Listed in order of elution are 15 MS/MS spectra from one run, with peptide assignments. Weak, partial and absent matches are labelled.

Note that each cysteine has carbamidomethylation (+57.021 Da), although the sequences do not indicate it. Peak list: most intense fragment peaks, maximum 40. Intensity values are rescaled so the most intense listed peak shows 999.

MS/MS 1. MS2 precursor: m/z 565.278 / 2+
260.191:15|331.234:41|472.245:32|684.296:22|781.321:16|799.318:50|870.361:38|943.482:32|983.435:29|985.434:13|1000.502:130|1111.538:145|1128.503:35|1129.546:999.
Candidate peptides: {"EGPERDDALK": 0.99}
Molecular formula: C46H76N14O19
Explained intensity: 86%
Source protein: histidine kinase (CCNA_01352, A0A0H3C728)
Peak annotations:
m/z 331.234: y3+
m/z 943.482: y8+
m/z 472.245: y8++
m/z 1000.502: y9+
m/z 684.296: b6+
m/z 799.318: b7+
m/z 870.361: b8+
m/z 983.435: b9+
m/z 1129.546: prec+

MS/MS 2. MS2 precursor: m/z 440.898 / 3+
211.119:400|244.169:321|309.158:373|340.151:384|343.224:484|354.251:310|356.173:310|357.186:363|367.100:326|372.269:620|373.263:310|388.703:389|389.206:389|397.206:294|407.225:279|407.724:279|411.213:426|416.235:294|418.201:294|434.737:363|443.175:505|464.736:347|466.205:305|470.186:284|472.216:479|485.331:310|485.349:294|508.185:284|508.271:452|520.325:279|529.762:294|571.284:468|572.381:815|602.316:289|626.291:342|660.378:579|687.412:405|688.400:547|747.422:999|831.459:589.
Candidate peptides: {"QVFDGSDSLKPK": 0.90}
Molecular formula: C58H93N15O20
Explained intensity: 31%
Source protein: site-specific DNA-methyltransferase (adenine-specific) (CCNA_00869, A0A0H3C6H9)
Peak annotations:
m/z 244.169: y2+
m/z 372.269: y3+
m/z 485.349: y4+
m/z 572.381: y5+
m/z 687.412: y6+
m/z 831.459: y8+
m/z 416.235: y8++
m/z 354.251: y3-H2O+
m/z 407.225: y8-H2O++
m/z 407.724: y8-NH3++
m/z 464.736: y9-H2O++
m/z 472.216: b4-H2O+

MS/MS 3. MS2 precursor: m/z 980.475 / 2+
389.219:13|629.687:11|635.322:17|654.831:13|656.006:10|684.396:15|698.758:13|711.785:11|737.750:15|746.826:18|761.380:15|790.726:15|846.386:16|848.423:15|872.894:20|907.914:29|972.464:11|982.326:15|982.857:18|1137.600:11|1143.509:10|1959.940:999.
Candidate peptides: {"AFAVIADEAHSSQTGEAAGK": 0.60}
Peak annotations:
m/z 761.380: y8+
m/z 848.423: y9+
m/z 389.219: b4+
m/z 1959.940: prec+

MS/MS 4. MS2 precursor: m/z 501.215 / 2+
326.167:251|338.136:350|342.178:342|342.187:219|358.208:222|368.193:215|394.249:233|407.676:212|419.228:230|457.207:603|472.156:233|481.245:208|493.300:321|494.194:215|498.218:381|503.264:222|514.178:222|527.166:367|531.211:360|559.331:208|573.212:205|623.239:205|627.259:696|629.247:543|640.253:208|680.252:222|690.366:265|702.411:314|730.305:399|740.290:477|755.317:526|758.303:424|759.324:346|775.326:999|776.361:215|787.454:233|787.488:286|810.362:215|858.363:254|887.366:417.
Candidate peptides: {"MPLDDGEQP": 0.90}
Molecular formula: C41H64N10O17S
Explained intensity: 33%
Source protein: Cytochrome cbb3 oxidase, subunit ccoQ (ccoQ, A0A0H3C7E7)
Peak annotations:
m/z 342.187: b3+
m/z 457.207: b4+
m/z 629.247: b6+
m/z 758.303: b7+
m/z 755.317: y7-H2O+
m/z 740.290: b7-H2O+
m/z 730.305: a7+
m/z 498.218: internal PLDDG
m/z 627.259: internal PLDDGE

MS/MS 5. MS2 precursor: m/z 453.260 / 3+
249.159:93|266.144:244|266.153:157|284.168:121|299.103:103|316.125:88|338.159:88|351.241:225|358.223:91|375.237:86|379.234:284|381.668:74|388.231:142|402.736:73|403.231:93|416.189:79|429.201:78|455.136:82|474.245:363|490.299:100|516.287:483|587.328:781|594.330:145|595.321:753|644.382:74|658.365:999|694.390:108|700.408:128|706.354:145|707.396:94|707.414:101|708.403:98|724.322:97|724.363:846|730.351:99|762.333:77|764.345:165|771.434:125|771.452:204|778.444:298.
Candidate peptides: {"HAPPALLAAQNVR": 0.99}
Molecular formula: C60H100N20O16
Explained intensity: 40%
Source protein: TolB protein (CCNA_00115, A0A0H3C2S9)
Peak annotations:
m/z 388.231: y3+
m/z 516.287: y4+
m/z 658.365: y6+
m/z 474.245: b5+
m/z 587.328: b6+
m/z 700.408: b7+
m/z 771.452: b8+
m/z 379.234: internal PPAL

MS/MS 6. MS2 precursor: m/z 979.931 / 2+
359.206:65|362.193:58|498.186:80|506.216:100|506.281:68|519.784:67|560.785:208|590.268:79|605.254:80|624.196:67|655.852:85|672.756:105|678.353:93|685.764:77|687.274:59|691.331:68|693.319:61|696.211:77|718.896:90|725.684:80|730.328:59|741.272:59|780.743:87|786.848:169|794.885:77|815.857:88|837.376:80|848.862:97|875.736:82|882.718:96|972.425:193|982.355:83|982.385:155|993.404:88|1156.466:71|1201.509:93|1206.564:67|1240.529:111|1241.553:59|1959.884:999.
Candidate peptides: {"EGVTFANGYSGNATCAPSR": 0.90}
Molecular formula: C81H123N25O30S
Explained intensity: 13%
Source protein: Arylsulfatase family protein (CCNA_01230, A0A0H3C7G1)
Peak annotations:
m/z 359.206: y3+
m/z 590.268: y5+
m/z 691.331: y6+
m/z 1240.529: y12+
m/z 786.848: y15++
m/z 837.376: y16++

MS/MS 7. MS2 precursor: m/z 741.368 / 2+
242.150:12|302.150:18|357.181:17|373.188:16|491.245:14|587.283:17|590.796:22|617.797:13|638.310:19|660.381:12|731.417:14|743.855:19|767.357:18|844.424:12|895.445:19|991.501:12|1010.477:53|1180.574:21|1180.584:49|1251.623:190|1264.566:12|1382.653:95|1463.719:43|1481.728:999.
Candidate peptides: {"VMAGLDKEFSGEAK": 0.99}
Molecular formula: C64H104N16O22S
Explained intensity: 93%
Source protein: Energy-dependent translational throttle protein EttA (ettA, A0A0H3CA59)
Peak annotations:
m/z 491.245: y5+
m/z 638.310: y6+
m/z 767.357: y7+
m/z 895.445: y8+
m/z 1010.477: y9+
m/z 1180.584: y11+
m/z 590.796: y11++
m/z 1251.623: y12+
m/z 1382.653: y13+
m/z 302.150: b3+
m/z 587.283: b6+
m/z 844.424: b8+
m/z 991.501: b9+
m/z 1264.566: b12+
m/z 617.797: y12-NH3++
m/z 1481.728: prec+
m/z 242.150: internal AGL
m/z 373.188: internal MAGL

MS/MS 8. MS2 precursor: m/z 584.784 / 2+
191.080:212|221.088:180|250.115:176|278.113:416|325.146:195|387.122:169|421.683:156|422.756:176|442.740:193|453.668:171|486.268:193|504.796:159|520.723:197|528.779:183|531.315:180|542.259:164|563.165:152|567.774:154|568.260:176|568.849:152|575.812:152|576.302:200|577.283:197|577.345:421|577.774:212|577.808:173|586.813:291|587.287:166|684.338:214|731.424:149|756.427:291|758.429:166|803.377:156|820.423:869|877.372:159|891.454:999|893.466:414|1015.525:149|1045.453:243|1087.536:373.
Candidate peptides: {"NYANDIM(ox)LAK": 0.60}
Peak annotations:
m/z 820.423: y7+
m/z 891.454: y8+
m/z 278.113: b2+
m/z 756.427: y7-CH4SO+
m/z 250.115: a2+

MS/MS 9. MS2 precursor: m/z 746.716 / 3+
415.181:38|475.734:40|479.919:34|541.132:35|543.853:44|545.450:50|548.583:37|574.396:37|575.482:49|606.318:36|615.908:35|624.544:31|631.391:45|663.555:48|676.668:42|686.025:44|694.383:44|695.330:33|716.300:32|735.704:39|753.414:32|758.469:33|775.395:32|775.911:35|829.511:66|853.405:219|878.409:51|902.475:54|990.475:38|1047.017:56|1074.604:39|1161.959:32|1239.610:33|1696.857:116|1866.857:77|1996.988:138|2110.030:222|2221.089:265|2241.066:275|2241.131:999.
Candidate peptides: {"KLGEDFYPNTDEAKEQLIK": 0.90}
Molecular formula: C100H156N24O34
Explained intensity: 17%
Source protein: Conserved hypothetical cytosolic protein (CCNA_01139, A0A0H3C6K4)
Peak annotations:
m/z 758.469: y6+
m/z 829.511: y7+
m/z 2110.030: y18+
m/z 853.405: b7+
m/z 475.734: b8++
m/z 415.181: internal LGED

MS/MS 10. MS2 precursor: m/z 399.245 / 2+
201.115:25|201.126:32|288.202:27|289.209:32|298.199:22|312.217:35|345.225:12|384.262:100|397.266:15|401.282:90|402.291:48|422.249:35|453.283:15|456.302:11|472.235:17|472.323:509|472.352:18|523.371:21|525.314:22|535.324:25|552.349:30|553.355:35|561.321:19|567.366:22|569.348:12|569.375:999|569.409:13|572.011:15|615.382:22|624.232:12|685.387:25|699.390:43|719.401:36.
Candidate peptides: {"DLPALLR": 0.65, "DLPALIR": 0.30}
Peak annotations for the first candidate:
m/z 288.202: y2+
m/z 401.282: y3+
m/z 472.323: y4+
m/z 569.375: y5+
m/z 384.262: y3-NH3+
m/z 552.349: y5-NH3+
m/z 201.126: a2+

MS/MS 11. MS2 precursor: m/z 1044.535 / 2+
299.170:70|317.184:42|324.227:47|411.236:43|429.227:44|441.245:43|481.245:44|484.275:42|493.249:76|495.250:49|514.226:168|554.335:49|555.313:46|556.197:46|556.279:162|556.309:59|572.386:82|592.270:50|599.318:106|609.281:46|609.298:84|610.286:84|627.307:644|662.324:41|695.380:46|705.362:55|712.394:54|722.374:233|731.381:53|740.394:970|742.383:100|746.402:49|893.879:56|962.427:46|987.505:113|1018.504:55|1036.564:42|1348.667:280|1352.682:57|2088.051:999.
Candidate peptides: {"LDAQGAAIPTYGQDDIAGLAK": 0.90}
Molecular formula: C91H146N24O32
Explained intensity: 68%
Source protein: DUF1800 domain-containing protein (CCNA_02497, A0A0H3CAT6)
Peak annotations:
m/z 987.505: y10+
m/z 1348.667: y13+
m/z 731.381: y14++
m/z 556.279: b6+
m/z 627.307: b7+
m/z 740.394: b8+
m/z 609.298: b7-H2O+
m/z 610.286: b7-NH3+
m/z 722.374: b8-H2O+
m/z 712.394: a8+
m/z 2088.051: prec+

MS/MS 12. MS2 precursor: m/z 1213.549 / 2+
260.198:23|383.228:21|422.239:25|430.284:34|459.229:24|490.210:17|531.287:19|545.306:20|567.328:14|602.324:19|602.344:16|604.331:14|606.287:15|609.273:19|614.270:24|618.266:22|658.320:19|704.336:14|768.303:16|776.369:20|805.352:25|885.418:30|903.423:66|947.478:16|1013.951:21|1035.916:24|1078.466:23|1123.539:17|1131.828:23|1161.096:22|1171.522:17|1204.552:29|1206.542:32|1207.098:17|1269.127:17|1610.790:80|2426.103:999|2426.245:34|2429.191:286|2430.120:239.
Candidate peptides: {"GTLEGCSVVSESPADMGFGDAAIR": 0.90}
Molecular formula: C100H160N28O38S2
Explained intensity: 11%
Source protein: TonB1 protein (tonB1, A0A0H3C912)
Peak annotations:
m/z 430.284: y4+
m/z 545.306: y5+
m/z 602.324: y6+
m/z 1123.539: y11+
m/z 618.266: b6+
m/z 903.423: b9+
m/z 1206.542: b12+
m/z 885.418: b9-H2O+
m/z 1204.552: prec-H2O++

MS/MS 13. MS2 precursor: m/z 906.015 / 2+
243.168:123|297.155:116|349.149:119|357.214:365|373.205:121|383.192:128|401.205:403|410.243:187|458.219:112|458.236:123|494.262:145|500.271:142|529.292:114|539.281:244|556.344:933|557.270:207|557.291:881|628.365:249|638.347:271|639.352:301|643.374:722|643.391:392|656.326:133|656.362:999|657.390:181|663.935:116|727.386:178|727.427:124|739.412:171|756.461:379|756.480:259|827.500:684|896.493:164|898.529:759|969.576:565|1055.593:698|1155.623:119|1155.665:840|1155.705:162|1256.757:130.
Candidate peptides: {"GVVTAEVVSAAALSPAQLK": 0.99}
Molecular formula: C80H139N21O26
Explained intensity: 72%
Source protein: ATP synthase subunit delta (atpH, B8H5I3)
Peak annotations:
m/z 556.344: y5+
m/z 643.374: y6+
m/z 756.461: y7+
m/z 827.500: y8+
m/z 898.529: y9+
m/z 969.576: y10+
m/z 1155.665: y12+
m/z 357.214: b4+
m/z 557.291: b6+
m/z 656.362: b7+
m/z 1055.593: b12+
m/z 243.168: y2-NH3+
m/z 410.243: b5-H2O+
m/z 539.281: b6-H2O+
m/z 638.347: b7-H2O+
m/z 628.365: a7+
m/z 297.155: internal PAQ
m/z 401.205: internal VTAE

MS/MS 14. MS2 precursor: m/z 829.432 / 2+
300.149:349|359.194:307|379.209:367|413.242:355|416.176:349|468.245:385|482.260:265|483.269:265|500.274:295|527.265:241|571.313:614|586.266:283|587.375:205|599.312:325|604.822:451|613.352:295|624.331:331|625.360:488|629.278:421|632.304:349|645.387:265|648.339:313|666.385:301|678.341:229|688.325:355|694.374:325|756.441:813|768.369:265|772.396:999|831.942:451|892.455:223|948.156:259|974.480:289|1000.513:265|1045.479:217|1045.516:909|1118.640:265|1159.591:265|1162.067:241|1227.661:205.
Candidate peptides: {"SLDALLAAMPSGVQER": 0.90}
Molecular formula: C70H120N20O24S
Explained intensity: 26%
Source protein: NADH-ubiquinone oxidoreductase (CCNA_02993, A0A0H3CBZ3)
Peak annotations:
m/z 772.396: y7+
m/z 974.480: y9+
m/z 1045.516: y10+
m/z 500.274: b5+
m/z 613.352: b6+
m/z 482.260: b5-H2O+
m/z 666.385: b7-H2O+
m/z 413.242: internal LDAL

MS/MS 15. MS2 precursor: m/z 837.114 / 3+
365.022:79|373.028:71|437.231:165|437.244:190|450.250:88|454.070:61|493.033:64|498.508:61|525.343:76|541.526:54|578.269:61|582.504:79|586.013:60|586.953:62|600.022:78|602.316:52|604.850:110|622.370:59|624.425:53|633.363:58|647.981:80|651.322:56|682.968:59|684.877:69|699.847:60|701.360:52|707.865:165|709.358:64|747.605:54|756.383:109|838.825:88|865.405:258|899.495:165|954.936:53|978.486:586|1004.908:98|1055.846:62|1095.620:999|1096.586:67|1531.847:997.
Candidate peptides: {"DDHVLDAVLPPEIPVPSIAEVQR": 0.90}
Molecular formula: C112H181N29O36
Explained intensity: 64%
Source protein: AMP nucleosidase (amn, A0A0H3C461)
Peak annotations:
m/z 602.316: y5+
m/z 899.495: y8+
m/z 450.250: y8++
m/z 1095.620: y10+
m/z 604.850: y11++
m/z 1531.847: y14+
m/z 865.405: b8+
m/z 978.486: b9+
m/z 651.322: b12++
m/z 707.865: b13++
m/z 756.383: b14++
m/z 633.363: internal PPEIPV

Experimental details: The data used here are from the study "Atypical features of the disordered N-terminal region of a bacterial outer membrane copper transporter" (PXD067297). Sample origin: Caulobacter vibrioides NA1000. Sample details: strain: NA1000; medium: PYE. Protease for the digest: trypsin. Analysis was carried out on timsTOF Pro.